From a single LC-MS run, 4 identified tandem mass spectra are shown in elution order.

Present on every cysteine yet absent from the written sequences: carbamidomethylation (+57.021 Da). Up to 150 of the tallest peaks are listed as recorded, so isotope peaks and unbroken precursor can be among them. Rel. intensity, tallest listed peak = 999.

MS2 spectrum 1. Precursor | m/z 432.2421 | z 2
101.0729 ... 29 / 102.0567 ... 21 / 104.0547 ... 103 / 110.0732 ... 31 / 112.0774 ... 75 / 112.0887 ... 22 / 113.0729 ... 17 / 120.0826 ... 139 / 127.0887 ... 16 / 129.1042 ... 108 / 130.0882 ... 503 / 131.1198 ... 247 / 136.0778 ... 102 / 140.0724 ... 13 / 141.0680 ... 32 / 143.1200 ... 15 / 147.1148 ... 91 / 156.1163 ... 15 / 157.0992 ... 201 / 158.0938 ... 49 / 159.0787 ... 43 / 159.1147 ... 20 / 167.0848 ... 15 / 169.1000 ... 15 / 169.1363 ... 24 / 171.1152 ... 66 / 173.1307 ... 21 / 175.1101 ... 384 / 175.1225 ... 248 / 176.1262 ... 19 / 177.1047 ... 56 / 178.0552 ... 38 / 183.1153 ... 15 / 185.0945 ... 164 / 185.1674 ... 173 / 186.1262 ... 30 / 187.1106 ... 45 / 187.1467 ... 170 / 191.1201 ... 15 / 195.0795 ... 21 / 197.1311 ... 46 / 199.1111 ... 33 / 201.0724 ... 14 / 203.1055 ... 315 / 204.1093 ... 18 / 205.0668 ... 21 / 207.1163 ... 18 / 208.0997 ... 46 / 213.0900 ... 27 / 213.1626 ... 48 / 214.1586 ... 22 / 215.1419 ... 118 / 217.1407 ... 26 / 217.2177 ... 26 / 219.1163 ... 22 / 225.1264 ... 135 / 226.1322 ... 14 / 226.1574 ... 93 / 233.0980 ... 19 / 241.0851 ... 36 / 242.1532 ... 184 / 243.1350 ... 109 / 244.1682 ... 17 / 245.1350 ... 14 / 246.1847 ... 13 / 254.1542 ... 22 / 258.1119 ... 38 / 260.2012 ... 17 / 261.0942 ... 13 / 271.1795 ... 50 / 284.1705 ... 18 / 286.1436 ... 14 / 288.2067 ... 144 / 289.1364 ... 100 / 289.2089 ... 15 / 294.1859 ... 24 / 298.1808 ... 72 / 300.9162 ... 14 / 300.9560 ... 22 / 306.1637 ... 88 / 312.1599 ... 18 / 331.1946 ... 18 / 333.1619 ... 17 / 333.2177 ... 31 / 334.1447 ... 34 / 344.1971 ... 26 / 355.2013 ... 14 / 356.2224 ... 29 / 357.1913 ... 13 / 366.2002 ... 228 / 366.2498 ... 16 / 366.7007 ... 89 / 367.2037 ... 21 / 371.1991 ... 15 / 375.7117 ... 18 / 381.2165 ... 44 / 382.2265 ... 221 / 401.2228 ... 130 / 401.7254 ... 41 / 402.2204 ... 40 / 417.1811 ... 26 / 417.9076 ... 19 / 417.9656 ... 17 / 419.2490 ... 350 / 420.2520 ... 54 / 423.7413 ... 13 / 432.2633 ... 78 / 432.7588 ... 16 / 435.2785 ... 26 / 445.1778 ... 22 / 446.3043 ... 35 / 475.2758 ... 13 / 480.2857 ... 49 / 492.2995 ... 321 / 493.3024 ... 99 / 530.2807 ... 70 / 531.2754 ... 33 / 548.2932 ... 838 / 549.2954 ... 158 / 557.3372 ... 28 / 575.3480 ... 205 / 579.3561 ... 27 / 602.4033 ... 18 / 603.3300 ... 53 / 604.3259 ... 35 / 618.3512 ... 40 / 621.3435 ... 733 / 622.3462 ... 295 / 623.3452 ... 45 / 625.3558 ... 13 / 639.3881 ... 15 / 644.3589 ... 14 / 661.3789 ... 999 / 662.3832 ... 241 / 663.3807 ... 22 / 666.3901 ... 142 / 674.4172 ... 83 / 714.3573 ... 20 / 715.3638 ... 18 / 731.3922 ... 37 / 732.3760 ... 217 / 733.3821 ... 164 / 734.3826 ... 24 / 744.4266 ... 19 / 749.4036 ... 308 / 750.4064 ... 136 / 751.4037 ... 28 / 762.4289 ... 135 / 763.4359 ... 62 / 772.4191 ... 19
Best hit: TTIEIMR (fairly confident); or TTLEIMR (doubtful)
Leucine and isoleucine cannot be told apart here.
Theoretical neutral mass: 862.4582 Da | Mass error: +13.2 ppm | Cleavages seen: 6 of 6 | Order not shown by the fragments: none
Labelled peaks under the best match: 102.0567 [immonium E], 104.0547 [immonium M], 112.0887 [immonium R-NH3], 158.0938 [y1-NH3], 175.1101 [a2], 175.1225 [y1], 176.1262 [y1 isotope], 185.0945 [b2-H2O], 203.1055 [b2], 204.1093 [b2 isotope], 289.1364 [y2-NH3], 298.1808 [b3-H2O], 306.1637 [y2], 331.1946 [y5++], 356.2224 [internal-IEI], 402.2204 [y3-NH3], 419.2490 [y3], 420.2520 [y3 isotope], 530.2807 [y4-H2O], 548.2932 [y4], 549.2954 [y4 isotope], 644.3589 [y5-NH3], 661.3789 [y5], 662.3832 [y5 isotope], 663.3807 [y5 2nd isotope], 762.4289 [y6], 763.4359 [y6 isotope]
Looks chimeric with: IQEGFLR (2+), giving 242.1532 [b2], 288.2067 [y2], 371.1991 [b3], 435.2785 [y3], 492.2995 [y4], 621.3435 [y5], 749.4036 [y6]

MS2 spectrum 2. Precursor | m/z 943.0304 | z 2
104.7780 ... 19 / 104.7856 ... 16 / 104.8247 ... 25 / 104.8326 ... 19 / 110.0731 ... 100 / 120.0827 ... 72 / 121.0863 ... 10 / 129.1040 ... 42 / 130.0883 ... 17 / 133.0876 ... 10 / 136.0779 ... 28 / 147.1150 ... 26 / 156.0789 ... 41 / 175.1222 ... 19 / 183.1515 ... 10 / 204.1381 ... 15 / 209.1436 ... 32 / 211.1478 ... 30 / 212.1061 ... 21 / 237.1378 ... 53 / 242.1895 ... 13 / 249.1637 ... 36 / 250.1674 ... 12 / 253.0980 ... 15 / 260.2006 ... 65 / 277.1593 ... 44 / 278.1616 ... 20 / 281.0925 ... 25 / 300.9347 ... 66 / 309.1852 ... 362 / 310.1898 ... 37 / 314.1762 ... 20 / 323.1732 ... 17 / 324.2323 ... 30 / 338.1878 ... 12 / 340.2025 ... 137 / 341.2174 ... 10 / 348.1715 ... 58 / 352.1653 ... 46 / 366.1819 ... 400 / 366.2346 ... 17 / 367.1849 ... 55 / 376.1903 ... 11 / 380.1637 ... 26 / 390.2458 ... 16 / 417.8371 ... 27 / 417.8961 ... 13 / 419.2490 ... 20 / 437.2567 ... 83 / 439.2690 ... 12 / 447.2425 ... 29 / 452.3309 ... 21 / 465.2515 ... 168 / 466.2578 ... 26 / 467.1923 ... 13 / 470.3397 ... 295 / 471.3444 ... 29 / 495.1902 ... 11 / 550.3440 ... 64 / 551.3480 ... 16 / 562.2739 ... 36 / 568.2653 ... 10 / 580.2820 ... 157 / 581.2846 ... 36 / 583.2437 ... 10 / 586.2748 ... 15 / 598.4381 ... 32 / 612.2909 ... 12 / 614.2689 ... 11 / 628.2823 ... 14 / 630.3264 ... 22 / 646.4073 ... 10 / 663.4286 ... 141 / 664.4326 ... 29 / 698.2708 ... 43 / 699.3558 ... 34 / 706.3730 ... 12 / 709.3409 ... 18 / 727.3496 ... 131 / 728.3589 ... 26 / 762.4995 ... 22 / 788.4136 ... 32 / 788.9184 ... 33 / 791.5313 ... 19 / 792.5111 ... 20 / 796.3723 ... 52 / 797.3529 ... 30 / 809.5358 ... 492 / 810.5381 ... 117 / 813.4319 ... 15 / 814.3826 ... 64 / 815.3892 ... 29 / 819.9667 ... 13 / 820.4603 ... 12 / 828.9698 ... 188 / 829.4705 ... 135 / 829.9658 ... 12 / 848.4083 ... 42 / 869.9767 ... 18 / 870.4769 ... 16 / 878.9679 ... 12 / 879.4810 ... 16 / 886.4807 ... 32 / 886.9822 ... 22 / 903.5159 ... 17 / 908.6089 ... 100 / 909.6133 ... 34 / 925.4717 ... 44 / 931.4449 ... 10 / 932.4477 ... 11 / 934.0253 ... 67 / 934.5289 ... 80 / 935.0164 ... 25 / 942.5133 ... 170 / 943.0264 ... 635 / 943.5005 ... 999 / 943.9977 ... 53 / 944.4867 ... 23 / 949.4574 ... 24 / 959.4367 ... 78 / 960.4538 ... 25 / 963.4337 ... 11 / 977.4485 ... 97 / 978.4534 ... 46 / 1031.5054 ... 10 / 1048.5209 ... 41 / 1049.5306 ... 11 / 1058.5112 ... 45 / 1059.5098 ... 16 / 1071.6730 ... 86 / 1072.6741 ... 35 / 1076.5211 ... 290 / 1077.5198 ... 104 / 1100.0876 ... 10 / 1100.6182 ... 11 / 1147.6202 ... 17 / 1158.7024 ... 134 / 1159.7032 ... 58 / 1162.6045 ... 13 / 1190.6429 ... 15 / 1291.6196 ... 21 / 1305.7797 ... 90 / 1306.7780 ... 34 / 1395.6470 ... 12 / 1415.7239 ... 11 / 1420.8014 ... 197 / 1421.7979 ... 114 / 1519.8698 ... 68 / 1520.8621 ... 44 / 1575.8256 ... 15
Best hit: LDHVDFSYVPNKPILK (confident)
Theoretical neutral mass: 1884.0145 Da | Mass error: +16.8 ppm | Cleavages seen: 13 of 15 | Order not shown by the fragments: P10-N11, P13-I14
Labelled peaks: 110.0731 [immonium H], 120.0827 [immonium F], 121.0863 [immonium F isotope], 129.1040 [y1-H2O], 130.0883 [y1-NH3], 136.0779 [immonium Y], 147.1150 [y1], 183.1515 [internal-PI-CO], 209.1436 [internal-HV-CO], 211.1478 [internal-PI], 212.1061 [internal-PN], 237.1378 [internal-HV], 242.1895 [y2-H2O], 253.0980 [internal-DH], 260.2006 [y2], 324.2323 [internal-PIL], 338.1878 [a3], 340.2025 [internal-PNK], 348.1715 [b3-H2O], 352.1653 [internal-DHV], 366.1819 [b3], 367.1849 [b3 isotope], 437.2567 [a4], 439.2690 [internal-VPNK], 447.2425 [b4-H2O], 452.3309 [y4-H2O], 465.2515 [b4], 466.2578 [b4 isotope], 467.1923 [internal-DHVD], 470.3397 [y4], 471.3444 [y4 isotope], 550.3440 [internal-PNKPI], 551.3480 [internal-PNKPI isotope], 562.2739 [b5-H2O], 580.2820 [b5], 581.2846 [b5 isotope], 598.4381 [y5], 663.4286 [internal-PNKPIL], 664.4326 [internal-PNKPIL isotope], 699.3558 [b12-H2O++], 709.3409 [b6-H2O], 727.3496 [b6], 728.3589 [b6 isotope], 792.5111 [y7-NH3], 796.3723 [b7-H2O], 809.5358 [y7], 810.5381 [y7 isotope], 813.4319 [b14++], 814.3826 [b7], 815.3892 [b7 isotope], 819.9667 [y14-H2O++], 828.9698 [y14++], 829.4705 [y14++ isotope], 829.9658 [y14++ 2nd isotope], 869.9767 [b15++], 870.4769 [b15++ isotope], 886.4807 [y15++], 886.9822 [y15++ isotope], 908.6089 [y8], 909.6133 [y8 isotope], 934.0253 [precursor-H2O++], 934.5289 [precursor-H2O++ isotope], 943.0264 [precursor++], 949.4574 [a8], 959.4367 [b8-H2O], 977.4485 [b8], 978.4534 [b8 isotope], 1048.5209 [a9], 1049.5306 [a9 isotope], 1058.5112 [b9-H2O], 1059.5098 [b9-H2O isotope], 1071.6730 [y9], 1072.6741 [y9 isotope], 1076.5211 [b9], 1077.5198 [b9 isotope], 1158.7024 [y10], 1159.7032 [y10 isotope], 1305.7797 [y11], 1306.7780 [y11 isotope], 1415.7239 [b12], 1420.8014 [y12], 1421.7979 [y12 isotope], 1519.8698 [y13], 1520.8621 [y13 isotope]

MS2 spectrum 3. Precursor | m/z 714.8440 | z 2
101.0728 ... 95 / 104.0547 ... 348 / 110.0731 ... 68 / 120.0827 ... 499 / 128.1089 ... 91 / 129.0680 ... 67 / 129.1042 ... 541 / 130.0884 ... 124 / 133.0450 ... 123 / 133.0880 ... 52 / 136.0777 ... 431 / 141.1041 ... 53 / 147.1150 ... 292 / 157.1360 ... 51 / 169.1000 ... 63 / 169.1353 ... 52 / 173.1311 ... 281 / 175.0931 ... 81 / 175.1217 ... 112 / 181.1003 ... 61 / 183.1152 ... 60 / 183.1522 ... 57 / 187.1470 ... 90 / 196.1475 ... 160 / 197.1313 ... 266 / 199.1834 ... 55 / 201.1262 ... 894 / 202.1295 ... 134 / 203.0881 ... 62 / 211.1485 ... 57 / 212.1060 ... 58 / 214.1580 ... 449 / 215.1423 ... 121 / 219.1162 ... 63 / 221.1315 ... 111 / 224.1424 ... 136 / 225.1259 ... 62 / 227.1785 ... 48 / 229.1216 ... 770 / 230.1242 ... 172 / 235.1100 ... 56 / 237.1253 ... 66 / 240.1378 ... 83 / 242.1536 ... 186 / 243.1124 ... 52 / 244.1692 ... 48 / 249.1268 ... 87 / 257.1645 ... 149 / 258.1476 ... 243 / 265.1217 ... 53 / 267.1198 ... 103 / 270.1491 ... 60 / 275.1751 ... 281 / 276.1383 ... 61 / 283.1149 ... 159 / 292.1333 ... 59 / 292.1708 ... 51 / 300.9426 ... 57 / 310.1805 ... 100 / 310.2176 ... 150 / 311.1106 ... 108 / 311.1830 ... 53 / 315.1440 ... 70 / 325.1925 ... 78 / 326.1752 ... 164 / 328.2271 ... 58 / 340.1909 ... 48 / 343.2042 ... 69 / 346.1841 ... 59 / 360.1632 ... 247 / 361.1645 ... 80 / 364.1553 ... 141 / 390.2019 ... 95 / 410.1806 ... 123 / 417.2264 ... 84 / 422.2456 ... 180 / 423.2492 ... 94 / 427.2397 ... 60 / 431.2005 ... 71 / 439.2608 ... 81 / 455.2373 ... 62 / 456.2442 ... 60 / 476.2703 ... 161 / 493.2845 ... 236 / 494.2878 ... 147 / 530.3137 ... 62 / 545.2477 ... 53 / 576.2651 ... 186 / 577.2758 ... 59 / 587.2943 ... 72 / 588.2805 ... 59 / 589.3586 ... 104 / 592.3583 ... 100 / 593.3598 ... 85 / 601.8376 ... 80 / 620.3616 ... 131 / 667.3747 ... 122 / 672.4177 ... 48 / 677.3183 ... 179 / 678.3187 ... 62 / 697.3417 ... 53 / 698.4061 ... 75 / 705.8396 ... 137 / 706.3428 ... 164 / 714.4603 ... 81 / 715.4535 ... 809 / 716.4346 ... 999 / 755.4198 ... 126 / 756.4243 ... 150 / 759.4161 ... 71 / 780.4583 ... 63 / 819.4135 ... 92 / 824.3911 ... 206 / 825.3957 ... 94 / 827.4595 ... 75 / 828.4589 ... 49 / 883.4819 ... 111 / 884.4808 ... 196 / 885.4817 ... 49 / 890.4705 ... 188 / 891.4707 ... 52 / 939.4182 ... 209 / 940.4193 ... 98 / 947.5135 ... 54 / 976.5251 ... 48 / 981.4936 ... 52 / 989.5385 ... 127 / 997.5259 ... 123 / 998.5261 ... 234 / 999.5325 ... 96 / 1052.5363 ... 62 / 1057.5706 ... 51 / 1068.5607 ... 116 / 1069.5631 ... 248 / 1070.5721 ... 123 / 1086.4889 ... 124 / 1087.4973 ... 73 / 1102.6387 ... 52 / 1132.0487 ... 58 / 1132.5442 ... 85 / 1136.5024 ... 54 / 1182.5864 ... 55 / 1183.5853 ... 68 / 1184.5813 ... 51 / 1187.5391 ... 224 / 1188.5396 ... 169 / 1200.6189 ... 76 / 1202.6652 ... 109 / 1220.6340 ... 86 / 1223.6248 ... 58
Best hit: QLTFDFTGEDQK (confident)
Theoretical neutral mass: 1427.6569 Da | Mass error: +11.6 ppm | Cleavages seen: 9 of 11 | Organism: Carnobacterium divergens | Order not shown by the fragments: Q1-L2, G8-E9
Labelled peaks: 101.0728 [a1], 120.0827 [immonium F], 129.1042 [y1-H2O], 130.0884 [y1-NH3], 147.1150 [y1], 214.1580 [a2], 224.1424 [b2-H2O], 225.1259 [b2-NH3], 242.1536 [b2], 257.1645 [y2-H2O], 258.1476 [y2-NH3], 275.1751 [y2], 325.1925 [b3-H2O], 326.1752 [b3-NH3], 343.2042 [b3], 364.1553 [internal-TFD], 390.2019 [y3], 576.2651 [y5], 587.2943 [b5-H2O], 588.2805 [b5-NH3], 677.3183 [y6], 678.3187 [y6 isotope], 705.8396 [precursor-H2O++], 706.3428 [precursor-H2O++ isotope], 824.3911 [y7], 825.3957 [y7 isotope], 939.4182 [y8], 940.4193 [y8 isotope], 1086.4889 [y9], 1087.4973 [y9 isotope], 1136.5024 [b10-H2O], 1187.5391 [y10], 1188.5396 [y10 isotope]

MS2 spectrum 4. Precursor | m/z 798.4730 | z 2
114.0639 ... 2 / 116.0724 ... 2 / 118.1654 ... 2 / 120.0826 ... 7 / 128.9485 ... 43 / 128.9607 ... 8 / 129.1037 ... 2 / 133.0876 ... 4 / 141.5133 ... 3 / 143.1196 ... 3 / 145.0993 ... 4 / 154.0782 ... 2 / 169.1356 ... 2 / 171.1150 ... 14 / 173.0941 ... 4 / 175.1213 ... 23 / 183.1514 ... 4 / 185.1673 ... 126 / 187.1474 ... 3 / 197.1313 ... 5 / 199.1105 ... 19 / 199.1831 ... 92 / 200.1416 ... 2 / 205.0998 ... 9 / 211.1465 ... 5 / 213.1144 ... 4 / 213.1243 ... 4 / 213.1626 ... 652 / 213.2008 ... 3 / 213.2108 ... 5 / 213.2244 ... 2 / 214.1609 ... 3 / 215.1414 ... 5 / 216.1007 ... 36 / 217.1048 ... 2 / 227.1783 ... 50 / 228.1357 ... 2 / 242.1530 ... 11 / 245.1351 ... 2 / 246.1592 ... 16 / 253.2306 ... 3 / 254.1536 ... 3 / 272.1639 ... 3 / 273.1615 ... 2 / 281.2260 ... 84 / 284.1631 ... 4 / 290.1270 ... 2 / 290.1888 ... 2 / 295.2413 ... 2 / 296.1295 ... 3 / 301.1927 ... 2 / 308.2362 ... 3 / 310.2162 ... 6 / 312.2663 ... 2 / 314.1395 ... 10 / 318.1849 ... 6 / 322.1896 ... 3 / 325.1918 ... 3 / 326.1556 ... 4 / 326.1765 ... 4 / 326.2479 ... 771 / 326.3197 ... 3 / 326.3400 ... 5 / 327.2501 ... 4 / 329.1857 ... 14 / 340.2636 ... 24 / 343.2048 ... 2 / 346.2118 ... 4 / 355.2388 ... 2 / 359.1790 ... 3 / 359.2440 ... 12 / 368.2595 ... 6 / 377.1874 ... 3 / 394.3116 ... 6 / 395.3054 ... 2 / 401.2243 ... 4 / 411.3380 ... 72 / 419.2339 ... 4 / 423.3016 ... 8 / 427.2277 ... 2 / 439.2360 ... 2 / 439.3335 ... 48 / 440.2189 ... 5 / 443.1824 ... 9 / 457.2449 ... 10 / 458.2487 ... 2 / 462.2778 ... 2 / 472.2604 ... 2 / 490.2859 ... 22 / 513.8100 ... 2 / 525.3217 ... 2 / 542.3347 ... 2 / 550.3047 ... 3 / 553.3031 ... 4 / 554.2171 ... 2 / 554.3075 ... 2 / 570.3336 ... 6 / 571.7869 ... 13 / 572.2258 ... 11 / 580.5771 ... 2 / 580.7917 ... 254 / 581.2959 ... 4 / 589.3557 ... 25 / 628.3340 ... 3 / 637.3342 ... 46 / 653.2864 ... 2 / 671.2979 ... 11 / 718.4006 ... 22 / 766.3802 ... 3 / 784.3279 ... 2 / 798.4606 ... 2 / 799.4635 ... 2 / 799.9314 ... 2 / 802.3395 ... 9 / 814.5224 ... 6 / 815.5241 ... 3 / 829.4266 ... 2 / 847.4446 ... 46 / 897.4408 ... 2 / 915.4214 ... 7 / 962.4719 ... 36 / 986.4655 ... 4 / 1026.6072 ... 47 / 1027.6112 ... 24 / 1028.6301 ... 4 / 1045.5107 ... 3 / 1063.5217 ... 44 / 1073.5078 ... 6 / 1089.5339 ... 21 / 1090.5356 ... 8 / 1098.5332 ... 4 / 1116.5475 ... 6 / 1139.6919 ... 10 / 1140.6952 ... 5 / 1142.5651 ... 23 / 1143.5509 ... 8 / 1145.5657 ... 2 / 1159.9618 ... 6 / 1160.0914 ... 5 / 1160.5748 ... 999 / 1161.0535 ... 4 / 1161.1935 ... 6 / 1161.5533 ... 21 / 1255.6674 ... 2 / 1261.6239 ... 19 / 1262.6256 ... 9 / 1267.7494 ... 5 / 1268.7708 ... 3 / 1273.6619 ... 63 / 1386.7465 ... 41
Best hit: TNIQLPDAQLTLLR (fairly confident)
Theoretical neutral mass: 1594.9043 Da | Mass error: +17.0 ppm | Cleavages seen: 6 of 13 | Organism: Carnobacterium divergens | Order not shown by the fragments: T1-N2, P6-D7, A8-L13
Labelled peaks: 175.1213 [y1], 216.1007 [b2], 217.1048 [b2 isotope], 301.1927 [a3], 329.1857 [b3], 439.2360 [b4-H2O], 440.2189 [b4-NH3], 457.2449 [b4], 458.2487 [b4 isotope], 513.8100 [y9++], 542.3347 [a5], 553.3031 [b5-NH3], 554.3075 [b5-NH3 isotope], 570.3336 [b5], 814.5224 [y7], 815.5241 [y7 isotope], 1026.6072 [y9], 1027.6112 [y9 isotope], 1139.6919 [y10], 1140.6952 [y10 isotope], 1267.7494 [y11]

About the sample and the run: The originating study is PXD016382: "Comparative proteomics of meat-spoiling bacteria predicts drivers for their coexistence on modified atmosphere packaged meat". The sample: material: bacterial cells; medium: meat simulation medium; time: exponential growth phase. Digestion of the proteins employed trypsin. The instrument in this experiment was Q Exactive HF-X; ions were fragmented by HCD.